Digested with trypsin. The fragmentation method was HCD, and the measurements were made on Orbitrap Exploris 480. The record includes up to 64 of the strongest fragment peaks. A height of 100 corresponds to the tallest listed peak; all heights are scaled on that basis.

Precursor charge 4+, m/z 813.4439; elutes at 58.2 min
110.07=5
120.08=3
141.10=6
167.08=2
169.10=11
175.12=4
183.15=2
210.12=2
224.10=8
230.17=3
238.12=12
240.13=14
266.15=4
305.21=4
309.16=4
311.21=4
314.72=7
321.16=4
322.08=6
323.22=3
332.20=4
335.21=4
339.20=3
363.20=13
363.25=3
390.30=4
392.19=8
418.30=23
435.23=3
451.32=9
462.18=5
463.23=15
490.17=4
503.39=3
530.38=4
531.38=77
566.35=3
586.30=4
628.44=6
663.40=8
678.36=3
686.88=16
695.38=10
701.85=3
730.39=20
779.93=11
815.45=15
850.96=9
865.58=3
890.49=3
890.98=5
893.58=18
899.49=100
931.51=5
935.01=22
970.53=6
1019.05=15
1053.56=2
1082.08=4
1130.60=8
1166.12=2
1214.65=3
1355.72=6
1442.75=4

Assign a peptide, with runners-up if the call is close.
[TMTpro]-LLPPPAPGS[Phospho]PAAPAAVSPAAGQPRPPAPASR
Certainty: 0.99

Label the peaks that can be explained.
y19 2+ = 899.49, b2 = 531.38, b1 = 418.30, y20 2+ = 935.01, y15 2+ = 730.39, b6 = 893.58, y14 2+ = 686.88, y22 2+ = 1019.05, y17 2+ = 815.45, internal PAA = 240.13, internal PPPA = 363.20, internal PA = 169.10, y16 2+ = 779.93, y7 = 695.38, y18 2+ = 850.96, y25-H3PO4 2+ = 1130.60, y21 2+ = 970.53, b3 = 628.44, internal PGS[Phospho] = 322.08, internal PA-CO = 141.10, y14-NH3 = 1355.72, y9-NH3 = 931.51, y19-NH3 2+ = 890.98, a1 = 390.30, y1 = 175.12, y24-H3PO4 2+ = 1082.08, internal PAPGS[Phospho] = 490.17, cleaved tag = 305.21, internal PPA = 266.15, y15-NH3 = 1442.75, y7-NH3 = 678.36, a2 = 503.39, b9 = 1214.65, internal PAAV = 339.20, a6 = 865.58, y19-H2O 2+ = 890.49, y23-H3PO4 2+ = 1053.56, y26-H3PO4 2+ = 1166.12

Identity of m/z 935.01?
m/z 935.01 corresponds to y20 2+, i.e. the last 20 residues (APAAVSPAAGQPRPPAPASR), charge 2+.

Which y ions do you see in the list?
y1, y7, y14, y15, y16, y17, y18, y19, y20, y21 and y22.

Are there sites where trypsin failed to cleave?
Zero missed sites.